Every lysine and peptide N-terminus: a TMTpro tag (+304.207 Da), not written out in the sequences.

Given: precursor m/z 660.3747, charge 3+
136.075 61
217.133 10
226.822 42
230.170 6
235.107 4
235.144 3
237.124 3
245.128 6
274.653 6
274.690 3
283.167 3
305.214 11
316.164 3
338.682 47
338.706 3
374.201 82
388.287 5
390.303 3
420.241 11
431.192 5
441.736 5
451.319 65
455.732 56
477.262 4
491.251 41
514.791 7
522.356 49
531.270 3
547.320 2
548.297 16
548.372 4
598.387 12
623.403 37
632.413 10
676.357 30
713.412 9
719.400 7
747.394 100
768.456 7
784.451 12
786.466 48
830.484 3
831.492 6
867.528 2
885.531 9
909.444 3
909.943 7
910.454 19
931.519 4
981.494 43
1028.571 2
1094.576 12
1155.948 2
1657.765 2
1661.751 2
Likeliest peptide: N[Deamidated]GAQAYALVYTAK, very strong, 99%
PTMs: deamidation on N1; Precursor mass error: +0.1 ppm; Matched intensity: 56%; Bonds covered: 12 of 12; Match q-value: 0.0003; Source protein: Subtilisin-like serine protease (Bd2321, Q6MKR4); Protein positions: 699-711; Neutral mass: 1978.102 Da; Residues whose order the peaks leave open: none
Annotation: imm Y at 136.075, int AY at 235.107, intact tag at 305.214, b1 at 420.241, y1 at 451.319, b2 at 477.262, y2 at 522.356, b3-NH3 at 531.270, b3 at 548.297, y3 at 623.403, b4 at 676.357, a5 at 719.400, b5 at 747.394, y4-H2O at 768.456, y4 at 786.466, y5-H2O at 867.528, y5 at 885.531, b6 at 910.454, b7 at 981.494, b8 at 1094.576

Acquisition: The proteins were cleaved with trypsin. Recorded on Orbitrap Fusion Lumos.